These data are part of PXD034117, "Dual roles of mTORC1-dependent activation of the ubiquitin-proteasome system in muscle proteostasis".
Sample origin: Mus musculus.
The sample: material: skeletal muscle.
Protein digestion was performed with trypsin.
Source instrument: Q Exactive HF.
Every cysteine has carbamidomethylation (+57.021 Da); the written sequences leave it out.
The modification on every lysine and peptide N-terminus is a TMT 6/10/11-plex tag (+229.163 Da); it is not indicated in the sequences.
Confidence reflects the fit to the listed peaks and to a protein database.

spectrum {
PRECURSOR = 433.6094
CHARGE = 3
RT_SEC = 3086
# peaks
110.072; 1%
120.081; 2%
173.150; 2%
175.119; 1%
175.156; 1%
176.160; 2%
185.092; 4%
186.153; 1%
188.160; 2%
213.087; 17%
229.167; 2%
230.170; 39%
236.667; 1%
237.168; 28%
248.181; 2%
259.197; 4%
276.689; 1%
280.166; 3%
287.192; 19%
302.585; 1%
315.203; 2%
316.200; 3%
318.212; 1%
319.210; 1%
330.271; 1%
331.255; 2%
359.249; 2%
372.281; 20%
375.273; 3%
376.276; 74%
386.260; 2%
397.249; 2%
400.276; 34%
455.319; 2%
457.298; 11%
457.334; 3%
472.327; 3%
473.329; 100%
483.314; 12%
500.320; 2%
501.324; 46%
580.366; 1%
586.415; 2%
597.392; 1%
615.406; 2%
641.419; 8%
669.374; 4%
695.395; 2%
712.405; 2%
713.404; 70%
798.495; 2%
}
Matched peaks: 473.329 y2, 376.276 y1, 713.404 b5, 501.324 b3, 230.170 intact tag, 400.276 b2, 237.168 y2^2, 372.281 a2, 287.192 b1, 213.087 internal PD, 483.314 b3-H2O, 185.092 internal PD-CO, 259.197 a1, 586.415 y3, 359.249 y1-NH3, 455.319 y2-H2O, 695.395 b5-H2O, 798.495 y5, 580.366 b4-H2O
Sequence: GLTPDLPK (near certain)
Elemental formula: C54[13C]8H105N11[15N]2O16 | Monoisotopic mass: 1297.8011 Da | Precursor error: +4.0 ppm | Explained intensity: 86% | Protein's organism: Mus musculus | Neutral mass: 1297.806 Da | Residues the ladder does not order: P4-D5